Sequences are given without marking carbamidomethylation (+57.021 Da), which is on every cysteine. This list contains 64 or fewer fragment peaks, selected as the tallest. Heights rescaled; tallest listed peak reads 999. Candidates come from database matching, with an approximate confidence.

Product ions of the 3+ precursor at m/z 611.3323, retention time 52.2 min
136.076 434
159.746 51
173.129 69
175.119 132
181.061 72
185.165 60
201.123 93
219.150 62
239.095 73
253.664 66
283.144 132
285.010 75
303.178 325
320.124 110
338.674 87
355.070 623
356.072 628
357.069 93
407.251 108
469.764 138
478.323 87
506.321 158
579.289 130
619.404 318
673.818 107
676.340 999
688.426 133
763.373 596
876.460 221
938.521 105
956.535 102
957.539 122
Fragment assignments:
| m/z | ion |
|---|---|
| 175.119 | y1 +R |
| 303.178 | y2 +Q |
| 579.289 | y4 +FE |
| 676.340 | y5 +P |
| 338.674 | y5^2+ |
| 763.373 | y6 +S |
| 876.460 | y7 +L |
| 407.251 | b3 +IRH |
| 506.321 | b4 +V |
| 253.664 | b4^2+ |
| 619.404 | b5 +I |
| 956.535 | b8 +SYS |
| 688.426 | b6-18 |
| 938.521 | b8-18 |
| 469.764 | b8-18^2+ |
| 478.323 | a4 |
| 173.129 | int IS-28 |
| 201.123 | int IS |
| 136.076 | imm. Y |
| 957.539 | b8 isotope |
Peptide: IRHVISYSLSPFEQR
Probability correct: 0.99
Modifications: none | Elemental formula: C83H130N24O23 | Backbone bonds with an ion: 9 of 14 | Protein: Cytochrome b-c1 complex subunit 8 (Uqcrq, Q9CQ69) | Location: 11-25 | Protein's organism: Mus musculus | Measured neutral mass: 1830.975 Da | Residues the ladder does not order: I1-H3, S6-S8, F12-E13

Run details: Sample origin: Mus musculus. Sample details: material: soleus muscle fiber sarcoplasm, laser-microdissected; extract: tryptic digest. Digestion was done with trypsin. The measurements were made on Q Exactive.